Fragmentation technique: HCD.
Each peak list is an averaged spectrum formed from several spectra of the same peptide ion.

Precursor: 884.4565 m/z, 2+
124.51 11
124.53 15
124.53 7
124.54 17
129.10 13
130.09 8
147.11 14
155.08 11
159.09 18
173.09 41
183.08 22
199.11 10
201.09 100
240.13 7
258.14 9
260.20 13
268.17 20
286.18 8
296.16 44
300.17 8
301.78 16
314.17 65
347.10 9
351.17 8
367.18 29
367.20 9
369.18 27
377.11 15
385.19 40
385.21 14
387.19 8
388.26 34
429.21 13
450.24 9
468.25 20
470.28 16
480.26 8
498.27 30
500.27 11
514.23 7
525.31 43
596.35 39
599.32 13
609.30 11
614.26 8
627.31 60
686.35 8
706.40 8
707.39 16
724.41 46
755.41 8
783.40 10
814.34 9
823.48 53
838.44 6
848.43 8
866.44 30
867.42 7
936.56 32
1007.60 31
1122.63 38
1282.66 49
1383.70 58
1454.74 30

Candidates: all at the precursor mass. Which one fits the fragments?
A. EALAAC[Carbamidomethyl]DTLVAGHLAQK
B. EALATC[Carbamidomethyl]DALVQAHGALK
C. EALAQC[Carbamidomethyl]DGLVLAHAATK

B, EALATC[Carbamidomethyl]DALVQAHGALK. Tally of matched b and y ions: 10 for A, 16 for B and 6 for C.

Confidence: almost certain, 99%
Fragment assignments: 147.11 y1 +K | 260.20 y2 +L | 388.26 y4 +GA | 525.31 y5 +H | 596.35 y6 +A | 724.41 y7 +Q | 823.48 y8 +V | 936.56 y9 +L | 1007.60 y10 +A | 1122.63 y11 +D | 1282.66 y12 +C[Carbamidomethyl] | 1383.70 y13 +T | 1454.74 y14 +A | 201.09 b2 +EA | 314.17 b3 +L | 385.21 b4 +A | 129.10 y1-H2O | 130.09 y1-NH3 | 707.39 y7-NH3 | 183.08 b2-H2O | 296.16 b3-H2O | 367.20 b4-H2O | 468.25 b5-H2O | 814.34 b8-H2O | 173.09 a2 | 286.18 a3 | 347.10 internal C[Carbamidomethyl]DA | 377.11 internal TC[Carbamidomethyl]D